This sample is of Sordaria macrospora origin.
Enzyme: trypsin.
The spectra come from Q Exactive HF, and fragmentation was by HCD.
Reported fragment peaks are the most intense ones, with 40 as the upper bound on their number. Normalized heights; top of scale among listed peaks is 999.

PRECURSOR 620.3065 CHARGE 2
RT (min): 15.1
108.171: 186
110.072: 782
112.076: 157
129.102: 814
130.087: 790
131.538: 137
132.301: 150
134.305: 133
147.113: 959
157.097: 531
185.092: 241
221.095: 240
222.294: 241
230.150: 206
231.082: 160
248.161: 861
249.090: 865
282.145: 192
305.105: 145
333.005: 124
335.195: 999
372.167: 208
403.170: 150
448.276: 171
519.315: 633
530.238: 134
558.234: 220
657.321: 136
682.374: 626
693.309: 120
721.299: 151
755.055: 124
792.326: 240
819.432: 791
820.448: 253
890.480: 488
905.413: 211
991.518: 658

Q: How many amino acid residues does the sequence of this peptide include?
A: Residues: 11.

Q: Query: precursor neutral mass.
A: The m/z less the proton mass (1.00728), all multiplied by 2, is 1238.598 Da.

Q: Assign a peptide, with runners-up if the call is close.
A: M[Oxidation]TTAHYAISTK
ID confidence: 99%
Lower-ranked matches: none found

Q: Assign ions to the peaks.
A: y1 147.113 | y2 248.161 | y3 335.195 | y4 448.276 | y5 519.315 | y6 682.374 | y7 819.432 | y8 890.480 | y9 991.518 | b2 249.090 | b5 558.234 | b6 721.299 | b7 792.326 | b8 905.413 | y1-18 129.102 | y1-17 130.087 | y2-18 230.150 | b2-64 185.092 | b2-18 231.082 | b4-18 403.170 | a2 221.095 | a5 530.238 | int AHY 372.167 | Imm-H 110.072

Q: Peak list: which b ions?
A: b2, b5, b6, b7 and b8.

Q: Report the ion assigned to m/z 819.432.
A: What appears at m/z 819.432 is y7, namely the last 7 residues (HYAISTK), charge 1+.

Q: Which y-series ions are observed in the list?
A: y1, y2, y3, y4, y5, y6, y7, y8 and y9.